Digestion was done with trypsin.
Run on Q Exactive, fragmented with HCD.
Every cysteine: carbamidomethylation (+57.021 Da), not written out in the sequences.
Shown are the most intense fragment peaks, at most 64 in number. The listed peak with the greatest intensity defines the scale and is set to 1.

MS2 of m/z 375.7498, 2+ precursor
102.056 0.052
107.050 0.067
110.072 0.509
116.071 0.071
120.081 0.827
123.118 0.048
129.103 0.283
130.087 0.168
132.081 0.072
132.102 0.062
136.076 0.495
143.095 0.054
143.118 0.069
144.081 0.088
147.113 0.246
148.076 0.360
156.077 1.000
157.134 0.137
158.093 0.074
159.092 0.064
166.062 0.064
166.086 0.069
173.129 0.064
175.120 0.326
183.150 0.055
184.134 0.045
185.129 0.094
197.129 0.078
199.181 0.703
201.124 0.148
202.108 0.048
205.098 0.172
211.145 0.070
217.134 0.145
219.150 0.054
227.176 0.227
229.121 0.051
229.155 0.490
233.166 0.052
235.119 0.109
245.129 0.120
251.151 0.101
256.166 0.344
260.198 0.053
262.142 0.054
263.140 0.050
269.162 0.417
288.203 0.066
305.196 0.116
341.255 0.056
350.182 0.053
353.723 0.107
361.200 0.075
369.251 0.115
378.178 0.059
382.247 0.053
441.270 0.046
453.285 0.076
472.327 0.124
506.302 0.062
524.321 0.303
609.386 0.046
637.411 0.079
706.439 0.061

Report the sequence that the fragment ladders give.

Taking the precursor at m/z 375.7498 with its charge of 2+, we get a neutral mass of 749.485 Da.

y series, C-terminal residue first, counted from water plus a proton (19.018):
y1 156.077: +137.059 = H
y2 269.162: +113.085 = L/I
y3 382.247: +113.085 = L/I
y4 453.285: +71.038 = A
y5 524.321: +71.036 = A
y6 637.411: +113.090 = L/I
Taking the last y ion from MH+ leaves 113.08 = L/I

b ions in order from the N-terminus, measured from a proton (1.007):
b2 227.176: +226.169 = perhaps L/I + L/I
b4 369.251: +142.075 = perhaps A + A
Spacing between the final b ion and MH+ minus water: 363.23 = unidentified residues

Match = ILAAILH, mass (calc.) = 749.480 Da. The ladders do not distinguish L from I.

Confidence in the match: 95%
Fragment assignments: H immonium 110.072, y1 156.077, a2 199.181, b2 227.176, y2-H2O 251.151, int. LAA 256.166, y2 269.162, a4 341.255, b4 369.251, y3 382.247, y4 453.285, y5 524.321, y6 637.411